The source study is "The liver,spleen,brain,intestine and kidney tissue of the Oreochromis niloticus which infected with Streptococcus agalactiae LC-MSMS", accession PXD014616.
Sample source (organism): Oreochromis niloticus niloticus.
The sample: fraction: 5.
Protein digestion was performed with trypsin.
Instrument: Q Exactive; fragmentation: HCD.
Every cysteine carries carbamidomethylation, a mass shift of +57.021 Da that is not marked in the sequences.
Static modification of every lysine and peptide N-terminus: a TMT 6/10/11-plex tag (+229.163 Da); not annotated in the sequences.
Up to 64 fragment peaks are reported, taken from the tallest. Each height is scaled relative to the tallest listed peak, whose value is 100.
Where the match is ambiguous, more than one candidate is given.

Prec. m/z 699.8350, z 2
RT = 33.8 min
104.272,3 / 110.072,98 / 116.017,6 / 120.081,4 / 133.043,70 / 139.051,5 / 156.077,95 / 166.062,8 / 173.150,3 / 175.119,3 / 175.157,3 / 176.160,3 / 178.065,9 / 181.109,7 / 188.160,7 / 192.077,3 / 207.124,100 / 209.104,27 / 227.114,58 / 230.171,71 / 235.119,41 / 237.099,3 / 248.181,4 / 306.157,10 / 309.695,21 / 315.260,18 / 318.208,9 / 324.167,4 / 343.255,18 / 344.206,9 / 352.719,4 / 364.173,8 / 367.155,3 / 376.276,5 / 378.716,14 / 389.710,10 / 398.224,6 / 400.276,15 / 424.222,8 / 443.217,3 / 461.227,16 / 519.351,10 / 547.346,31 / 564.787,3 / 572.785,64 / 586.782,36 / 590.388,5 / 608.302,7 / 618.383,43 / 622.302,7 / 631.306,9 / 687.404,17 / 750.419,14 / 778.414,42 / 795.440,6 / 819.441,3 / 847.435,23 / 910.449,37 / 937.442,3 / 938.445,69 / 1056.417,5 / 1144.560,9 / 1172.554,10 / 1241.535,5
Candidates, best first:
  IGFACCPHAH: 0.99
PTMs: only the fixed ones
Chemical formula: C58[13C]4H92N17[15N]O15S2
Precursor mass error: +1.4 ppm
Matched intensity: 76%
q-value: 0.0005
Protein match: Progranulin (LOC109196647, A0A669BEC1)
Taxon: Oreochromis niloticus
Precursor neutral mass: 1397.655 Da
Stretches of unproven order: none
Marked peaks: 207.124 (internal PH-CO), 110.072 (H immonium), 156.077 (y(1)), 230.171 (tag ion), 133.043 (C(cam) immonium), 938.445 (b(6)), 227.114 (y(2)), 618.383 (b(4)), 778.414 (b(5)), 235.119 (internal PH), 910.449 (a(6)), 586.782 (b(8) 2+), 547.346 (b(3)), 209.104 (y(2)-H2O), 315.260 (a(1)), 343.255 (b(1)), 461.227 (y(4)), 400.276 (b(2)), 750.419 (a(5)), 1172.554 (b(8)), 519.351 (a(3)), 306.157 (internal PHA), 1144.560 (a(8)), 364.173 (y(3)), 622.302 (b(9) 2+), 590.388 (a(4)), 1056.417 (y(9)), 120.081 (F immonium), 443.217 (y(4)-H2O)